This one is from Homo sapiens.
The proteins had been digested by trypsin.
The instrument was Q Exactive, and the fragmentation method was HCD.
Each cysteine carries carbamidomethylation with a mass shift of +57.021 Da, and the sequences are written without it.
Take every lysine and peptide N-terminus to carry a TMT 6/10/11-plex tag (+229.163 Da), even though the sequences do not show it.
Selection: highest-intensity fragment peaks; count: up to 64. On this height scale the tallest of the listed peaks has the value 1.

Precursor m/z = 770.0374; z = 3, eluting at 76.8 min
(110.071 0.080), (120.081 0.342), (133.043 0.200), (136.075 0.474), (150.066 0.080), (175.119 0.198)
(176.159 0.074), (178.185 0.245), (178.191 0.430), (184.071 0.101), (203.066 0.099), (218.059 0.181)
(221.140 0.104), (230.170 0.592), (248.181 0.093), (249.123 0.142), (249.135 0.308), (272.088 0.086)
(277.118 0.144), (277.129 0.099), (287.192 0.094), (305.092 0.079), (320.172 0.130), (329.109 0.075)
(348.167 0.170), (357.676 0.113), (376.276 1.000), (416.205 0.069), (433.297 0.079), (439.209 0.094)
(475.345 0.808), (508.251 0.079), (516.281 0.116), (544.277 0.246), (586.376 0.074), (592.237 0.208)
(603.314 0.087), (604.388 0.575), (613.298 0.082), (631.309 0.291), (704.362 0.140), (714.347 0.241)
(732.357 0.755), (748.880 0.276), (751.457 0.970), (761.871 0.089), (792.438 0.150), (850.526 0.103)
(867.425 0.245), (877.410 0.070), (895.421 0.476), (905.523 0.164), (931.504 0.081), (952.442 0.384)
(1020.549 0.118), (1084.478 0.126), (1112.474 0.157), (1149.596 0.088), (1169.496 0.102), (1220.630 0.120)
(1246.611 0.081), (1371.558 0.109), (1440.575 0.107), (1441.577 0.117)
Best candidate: GPCSTYGCGSDSVFEVK
Confidence in the match: 99%
Mods: only the fixed ones
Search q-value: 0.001
Source protein: Phospholipid scramblase 4 (PLSCR4, Q9NRQ2)
Location: 248-264
Organism: Homo sapiens
Residues the ladder does not order: P2-C3, S10-D11
What each peak is: 120.081 imm(F), 133.043 imm(C(cam)), 136.075 imm(Y), 203.066 internal SD, 218.059 internal GC, 230.170 tag ion, 249.123 internal FE-CO, 277.118 internal FE, 287.192 b1, 305.092 internal CGS, 376.276 y1, 475.345 y2, 516.281 a3, 544.277 b3, 586.376 y3-H2O, 603.314 a4, 604.388 y3, 613.298 b4-H2O, 631.309 b4, 704.362 a5, 714.347 b5-H2O, 732.357 b5, 751.457 y4, 850.526 y5, 867.425 a6, 877.410 b6-H2O, 895.421 b6, 952.442 b7, 1084.478 a8, 1112.474 b8, 1169.496 b9, 1371.558 b11, 1440.575 b12-H2O, 1441.577 b12-H2O 13C